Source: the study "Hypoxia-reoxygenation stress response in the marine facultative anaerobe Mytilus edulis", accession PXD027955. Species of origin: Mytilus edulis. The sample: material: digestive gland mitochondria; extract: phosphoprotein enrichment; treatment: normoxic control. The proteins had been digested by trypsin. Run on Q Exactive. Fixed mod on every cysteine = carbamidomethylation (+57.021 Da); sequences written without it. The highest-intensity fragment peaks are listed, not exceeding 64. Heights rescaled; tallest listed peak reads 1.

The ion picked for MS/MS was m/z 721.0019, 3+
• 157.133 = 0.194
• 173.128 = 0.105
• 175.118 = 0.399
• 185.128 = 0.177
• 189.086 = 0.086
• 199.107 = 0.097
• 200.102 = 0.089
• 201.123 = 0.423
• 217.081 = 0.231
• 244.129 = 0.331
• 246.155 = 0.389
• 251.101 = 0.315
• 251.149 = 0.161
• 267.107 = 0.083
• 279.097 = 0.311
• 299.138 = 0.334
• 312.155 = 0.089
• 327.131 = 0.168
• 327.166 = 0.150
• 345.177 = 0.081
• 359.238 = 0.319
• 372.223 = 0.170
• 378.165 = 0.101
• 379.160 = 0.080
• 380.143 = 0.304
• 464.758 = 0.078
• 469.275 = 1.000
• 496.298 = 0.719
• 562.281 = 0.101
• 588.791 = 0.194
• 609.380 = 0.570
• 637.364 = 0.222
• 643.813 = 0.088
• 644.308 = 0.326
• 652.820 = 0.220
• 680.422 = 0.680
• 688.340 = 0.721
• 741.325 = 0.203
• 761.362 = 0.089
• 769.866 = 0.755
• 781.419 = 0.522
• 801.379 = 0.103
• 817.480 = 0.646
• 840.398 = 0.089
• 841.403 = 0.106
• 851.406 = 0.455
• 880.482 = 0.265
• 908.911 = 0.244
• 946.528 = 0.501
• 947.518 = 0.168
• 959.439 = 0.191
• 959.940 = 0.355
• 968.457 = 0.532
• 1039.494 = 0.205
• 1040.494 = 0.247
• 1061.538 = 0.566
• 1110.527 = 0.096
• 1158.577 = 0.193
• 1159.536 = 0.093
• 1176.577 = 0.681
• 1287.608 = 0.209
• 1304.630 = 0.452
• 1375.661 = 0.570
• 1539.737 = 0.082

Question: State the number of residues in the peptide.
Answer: Peptide length = 19 residues.

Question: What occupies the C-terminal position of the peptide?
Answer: Arginine, i.e. R.

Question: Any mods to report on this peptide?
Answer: None.

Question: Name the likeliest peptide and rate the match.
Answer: SGVTDYYAQDDEHALHIAR
Confidence: 99%

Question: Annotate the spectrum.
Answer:
175.118: y1 +R
246.155: y2 +A
359.238: y3 +I
496.298: y4 +H
609.380: y5 +L
680.422: y6 +A
817.480: y7 +H
946.528: y8 +E
1061.538: y9 +D
1176.577: y10 +D
588.791: y10(2+)
1304.630: y11 +Q
652.820: y11(2+)
1375.661: y12 +A
688.340: y12(2+)
769.866: y13(2+) +Y
851.406: y14(2+) +Y
908.911: y15(2+) +D
959.439: y16(2+) +T
244.129: b3 +SGV
345.177: b4 +T
464.758: y8-H2O(2+)
1158.577: y10-H2O
1159.536: y10-NH3
1287.608: y11-NH3
643.813: y11-H2O(2+)
644.308: y11-NH3(2+)
761.362: y13-NH3(2+)
327.166: b4-H2O
157.133: internal AL-CO
173.128: internal VT-CO
185.128: internal AL
189.086: internal TD-CO
200.102: internal AQ
201.123: internal VT
217.081: internal TD
251.101: internal DY-CO
251.149: internal LH
267.107: internal EH
279.097: internal DY
299.138: internal YY-CO
327.131: internal YY
380.143: internal TDY
959.940: y16(2+) M+1

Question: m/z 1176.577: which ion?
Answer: m/z 1176.577 is labelled y10, which refers to the last 10 residues (DDEHALHIAR), charge 1+.

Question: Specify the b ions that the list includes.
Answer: b3 and b4.